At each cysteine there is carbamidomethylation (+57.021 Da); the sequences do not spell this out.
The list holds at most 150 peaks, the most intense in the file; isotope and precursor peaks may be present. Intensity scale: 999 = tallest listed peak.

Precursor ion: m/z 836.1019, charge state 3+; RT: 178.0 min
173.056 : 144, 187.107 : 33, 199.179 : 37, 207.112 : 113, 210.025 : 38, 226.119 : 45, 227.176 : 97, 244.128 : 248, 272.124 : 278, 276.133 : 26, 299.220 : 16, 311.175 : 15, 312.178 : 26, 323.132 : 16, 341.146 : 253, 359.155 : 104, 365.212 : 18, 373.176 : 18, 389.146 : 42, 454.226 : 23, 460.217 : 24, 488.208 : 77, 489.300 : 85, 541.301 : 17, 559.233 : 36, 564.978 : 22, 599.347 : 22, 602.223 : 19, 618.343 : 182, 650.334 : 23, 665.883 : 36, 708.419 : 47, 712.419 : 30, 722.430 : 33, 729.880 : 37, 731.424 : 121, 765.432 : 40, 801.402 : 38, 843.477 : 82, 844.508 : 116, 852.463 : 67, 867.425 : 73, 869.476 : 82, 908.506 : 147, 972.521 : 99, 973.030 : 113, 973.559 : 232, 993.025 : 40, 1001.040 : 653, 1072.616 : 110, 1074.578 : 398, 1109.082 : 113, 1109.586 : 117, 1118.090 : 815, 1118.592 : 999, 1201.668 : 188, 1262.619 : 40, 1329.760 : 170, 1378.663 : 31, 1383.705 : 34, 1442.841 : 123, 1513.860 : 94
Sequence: DGVSFGEETAALKEVEIIEQTIK
Match confidence: almost certain
Modifications: none
Monoisotopic mass: 2505.2850 Da
Mass error: -0.5 ppm
Share of listed intensity explained: 82%
Cleavages seen: 16 of 22
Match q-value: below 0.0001
Protein: Piwi domain-containing protein (csr-1, H2KZD5)
Location: 844-866
Precursor neutral mass: 2505.284 Da
Residues the ladder does not order: D1-G2, T9-A10, Q20-K23
Fragment matches: 489.300 y4; 618.343 y5; 731.424 y6; 844.508 y7; 973.559 y8; 1072.616 y9; 1201.668 y10; 1329.760 y11; 1442.841 y12; 1513.860 y13; 843.477 y15^2+; 972.521 y17^2+; 1001.040 y18^2+; 1074.578 y19^2+; 1118.090 y20^2+; 173.056 b2; 272.124 b3; 359.155 b4; 1109.082 y20-H2O^2+; 341.146 b4-H2O; 488.208 b5-H2O; 244.128 a3; 187.107 internal-VS; 199.179 internal-II-CO; 227.176 internal-II; 973.030 y17^2+ iso1; 1109.586 y20-H2O^2+ iso1; 1118.592 y20^2+ iso1

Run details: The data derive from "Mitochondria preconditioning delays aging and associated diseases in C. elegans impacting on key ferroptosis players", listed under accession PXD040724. The sample analysed here came from Caenorhabditis elegans. Recorded for this sample: material: whole worms; extract: tryptic digest of worm lysate. The digesting enzyme was trypsin. MS used: Q Exactive.